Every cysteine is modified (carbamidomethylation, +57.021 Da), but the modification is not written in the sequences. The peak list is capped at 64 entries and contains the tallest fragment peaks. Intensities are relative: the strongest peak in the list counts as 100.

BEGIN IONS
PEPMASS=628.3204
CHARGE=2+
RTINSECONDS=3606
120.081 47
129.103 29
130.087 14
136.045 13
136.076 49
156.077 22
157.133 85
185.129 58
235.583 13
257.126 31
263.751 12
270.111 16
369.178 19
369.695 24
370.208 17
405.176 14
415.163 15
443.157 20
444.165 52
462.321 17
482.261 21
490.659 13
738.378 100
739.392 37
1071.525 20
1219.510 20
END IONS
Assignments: y1 = 156.077, y2 = 257.126, y3 = 370.208, y7 = 738.378, y7 2+ = 369.695, y10 = 1071.525, b2 = 185.129, a2 = 157.133, int PGD = 270.111, int PGDV = 369.178, int PGDVI = 482.261, imm F = 120.081
Potential peptides:
#1 ALEGFPGDVITH	85%
Calculated mass: 1254.6245 Da
Mass error: +1.4 ppm
Protein match: DNA, SC012 (AO090012000809, Q2UBZ1)
Protein positions: 158-169
Neutral mass: 1254.626 Da
Peptide ends: one end was not made by the enzyme
Residues whose order the peaks leave open: A1-L2, E3-F5, P6-V9

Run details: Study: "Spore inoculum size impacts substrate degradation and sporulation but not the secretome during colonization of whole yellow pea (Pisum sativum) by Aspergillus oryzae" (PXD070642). The study covers Lathyrus oleraceus and Aspergillus oryzae RIB40. Sample details: material: aqueous extract of colonized pea; time: 7 days; medium: whole yellow pea (solid-state fermentation). Digestion: trypsin. Source instrument: Orbitrap Exploris 480.